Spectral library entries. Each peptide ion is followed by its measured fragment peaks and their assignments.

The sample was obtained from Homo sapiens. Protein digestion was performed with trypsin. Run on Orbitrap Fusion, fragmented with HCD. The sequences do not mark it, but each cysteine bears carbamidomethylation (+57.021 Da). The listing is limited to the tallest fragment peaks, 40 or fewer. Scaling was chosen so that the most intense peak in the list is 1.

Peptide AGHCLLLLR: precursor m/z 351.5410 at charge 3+
84.082 (0.04)
86.097 (1.00) Imm-L/I
110.072 (0.09) Imm-H
129.066 (0.08) b2
129.103 (0.11)
130.087 (0.09)
133.043 (0.04) Imm-C(cam)
147.113 (0.26)
173.129 (0.06)
175.120 (0.22) y1
195.088 (0.04) int. GH
197.129 (0.46)
199.181 (0.06)
201.125 (0.09)
215.140 (0.13)
225.124 (0.06)
233.617 (0.05)
247.614 (0.05)
256.127 (0.25)
260.198 (0.32)
266.127 (0.04) b3
271.177 (0.04) y2-NH3
288.204 (0.23) y2
290.158 (0.08)
294.667 (0.06)
312.156 (0.06)
312.670 (0.10)
334.187 (0.04)
373.282 (0.08)
401.288 (0.46) y3
426.157 (0.06) b4
448.231 (0.05)
451.268 (0.05)
460.315 (0.45)
494.218 (0.05)
511.247 (0.05) a5
514.373 (0.09) y4
539.241 (0.13) b5
652.327 (0.04) b6
787.490 (0.04) y6
Certainty: 99%

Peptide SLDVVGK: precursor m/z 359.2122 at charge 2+
60.045 (0.11) a1
70.030 (0.05)
70.066 (0.15)
72.082 (0.40) Imm-V
84.082 (0.28) Imm-K-NH3
86.097 (0.69) Imm-L/I
87.056 (0.06)
88.040 (0.05) Imm-D
91.058 (0.05)
110.072 (0.06)
120.081 (0.11)
129.103 (0.26) y1-H2O
130.087 (0.10) y1-NH3
136.076 (0.06)
143.118 (0.05)
147.113 (0.25) y1
159.077 (0.06)
173.129 (1.00) a2
175.120 (0.32)
185.166 (0.17)
186.124 (0.05) y2-H2O
187.109 (0.06) y2-NH3
200.140 (0.10)
201.124 (0.16) b2
204.135 (0.30) y2
213.161 (0.07)
215.104 (0.11) int. DV
288.204 (0.14)
303.204 (0.24) y3
305.184 (0.06)
328.185 (0.05)
336.697 (0.12)
341.020 (0.10)
342.999 (0.04)
402.273 (0.07) y4
503.321 (0.06)
504.325 (0.12)
517.300 (0.37) y5
530.332 (0.06)
617.410 (0.05)
Certainty: 99%

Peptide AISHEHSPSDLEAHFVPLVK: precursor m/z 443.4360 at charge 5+
157.134 (1.00) a2
175.120 (0.23)
183.150 (0.17) int. PL-CO
185.129 (0.33) b2
187.145 (0.34)
199.182 (0.24)
209.105 (0.16) int. AH
211.145 (0.23) int. PL
228.665 (0.18) y4^2
246.183 (0.43) y2
251.152 (0.21)
288.205 (0.18)
362.185 (0.17)
381.681 (0.16) b7^2
401.287 (0.16)
420.263 (0.25) y7^2
435.214 (0.19)
439.173 (0.19)
455.780 (0.18) y8^2
456.323 (0.54) y4
500.357 (0.25)
504.571 (0.17) b14^3
504.905 (0.19) b14^3+i
511.297 (0.27) y9-H2O^2
520.307 (0.23) y9^2
522.231 (0.24) b10-H2O^2
531.237 (0.67) b10^2
538.270 (0.17) b5
588.857 (0.19)
589.356 (0.23)
652.302 (0.17) b12^2
658.398 (0.39)
659.325 (0.25)
687.820 (0.20) b13^2
701.434 (0.84)
702.451 (0.48) y6
762.356 (0.25) b7
773.384 (0.30)
828.508 (0.16)
877.343 (0.20)
Certainty: 99%

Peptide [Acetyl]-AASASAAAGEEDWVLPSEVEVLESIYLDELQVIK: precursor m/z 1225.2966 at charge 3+
254.115 (0.25) b3-H2O
260.198 (0.12) y2
272.125 (0.15) b3
325.153 (0.41) b4-H2O
343.164 (0.26) b4
359.268 (0.14) y3
412.183 (0.45) b5-H2O
413.199 (0.16)
430.195 (0.21) b5
459.220 (0.21)
483.222 (0.99) b6-H2O
487.325 (0.20) y4
501.230 (0.53) b6
542.244 (0.18) int. PSEVE
572.270 (1.00) b7
641.313 (0.23) int. PSEVEV
643.309 (0.52) b8
700.327 (0.18) b9
729.451 (0.15) y6
754.404 (0.24)
829.374 (0.23) b10
844.482 (0.40) y7
845.472 (0.18)
883.435 (0.19)
957.561 (0.34) y8
958.582 (0.13)
1065.539 (0.18)
1120.631 (0.64) y9
1188.587 (0.15)
1233.707 (0.21) y10
1259.535 (0.18) b13
1320.748 (0.44) y11
1449.793 (0.39) y12
1562.870 (0.42) y13
1662.922 (0.15)
1790.968 (0.23) y15
1890.010 (0.14)
2203.179 (0.84) y19
2316.269 (0.18) y20
2317.240 (0.21)
Certainty: 99%

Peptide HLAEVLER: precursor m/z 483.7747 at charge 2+
70.066 (0.37)
72.082 (0.34) Imm-V
74.061 (0.10)
84.046 (0.08) Imm-E-H2O
84.082 (0.30)
86.097 (1.00) Imm-L/I
87.056 (0.10)
102.056 (0.08) Imm-E
110.072 (0.81) Imm-H
120.081 (0.15)
129.103 (0.33)
130.087 (0.15)
136.076 (0.19)
147.114 (0.24)
169.134 (0.08)
175.120 (0.33) y1
187.108 (0.11)
195.089 (0.12)
222.656 (0.08)
223.156 (0.35) a2
227.067 (0.32)
239.115 (0.08)
246.157 (0.09)
249.100 (0.12)
251.152 (0.30) b2
284.087 (0.09)
284.172 (0.08)
341.195 (0.25)
353.111 (0.09)
364.127 (0.09)
398.131 (0.23)
451.235 (0.09) b4
454.280 (0.24)
474.733 (0.14)
561.300 (0.11)
567.363 (0.08)
568.366 (0.15)
676.364 (0.09)
716.398 (0.53) y6
829.481 (0.27) y7
Certainty: 99%